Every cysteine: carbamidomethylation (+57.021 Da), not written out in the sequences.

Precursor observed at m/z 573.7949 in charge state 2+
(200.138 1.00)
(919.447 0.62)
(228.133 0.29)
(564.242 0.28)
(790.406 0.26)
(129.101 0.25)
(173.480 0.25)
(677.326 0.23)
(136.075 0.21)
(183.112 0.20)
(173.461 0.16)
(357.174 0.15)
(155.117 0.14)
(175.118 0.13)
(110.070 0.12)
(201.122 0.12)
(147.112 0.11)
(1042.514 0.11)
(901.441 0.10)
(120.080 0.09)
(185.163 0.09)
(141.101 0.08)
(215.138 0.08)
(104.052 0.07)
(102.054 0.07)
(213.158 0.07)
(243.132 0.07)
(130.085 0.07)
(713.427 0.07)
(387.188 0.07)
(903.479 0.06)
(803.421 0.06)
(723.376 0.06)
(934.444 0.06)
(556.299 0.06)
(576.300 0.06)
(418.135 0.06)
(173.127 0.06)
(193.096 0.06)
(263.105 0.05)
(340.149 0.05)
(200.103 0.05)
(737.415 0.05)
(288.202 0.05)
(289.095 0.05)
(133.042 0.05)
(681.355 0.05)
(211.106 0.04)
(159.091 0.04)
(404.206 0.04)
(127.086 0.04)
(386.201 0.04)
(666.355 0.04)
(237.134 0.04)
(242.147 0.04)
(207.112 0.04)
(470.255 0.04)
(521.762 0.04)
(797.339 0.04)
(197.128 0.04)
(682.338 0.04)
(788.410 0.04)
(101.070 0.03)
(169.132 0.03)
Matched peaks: 147.112: y1 | 404.206: y3 | 564.242: y4 | 677.326: y5 | 790.406: y6 | 919.447: y7 | 228.133: b2 | 357.174: b3 | 470.255: b4 | 129.101: y1-H2O | 130.085: y1-NH3 | 386.201: y3-H2O | 387.188: y3-NH3 | 901.441: y7-H2O | 211.106: b2-NH3 | 340.149: b3-NH3 | 200.138: a2 | 215.138: internal IE-CO | 243.132: internal IE | 289.095: internal CQ | 418.135: internal CQE | 101.070: immonium Q | 102.054: immonium E | 133.042: immonium C(cam)
Peptide call: NIELICQEK [0.99]
Calculated monoisotopic mass: 1145.5751 Da
Error: +0.2 ppm
Explained intensity: 57%
Bonds covered: 6 of 8
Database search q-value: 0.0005

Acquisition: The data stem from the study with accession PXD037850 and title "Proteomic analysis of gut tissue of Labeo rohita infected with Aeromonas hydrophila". The sample originates from Labeo rohita. Sample conditions: material: intestine tissue; treatment: vehicle (PBS injection); time: 48 hours post infection. Enzyme: trypsin. Instrument and fragmentation method: Orbitrap Fusion, HCD.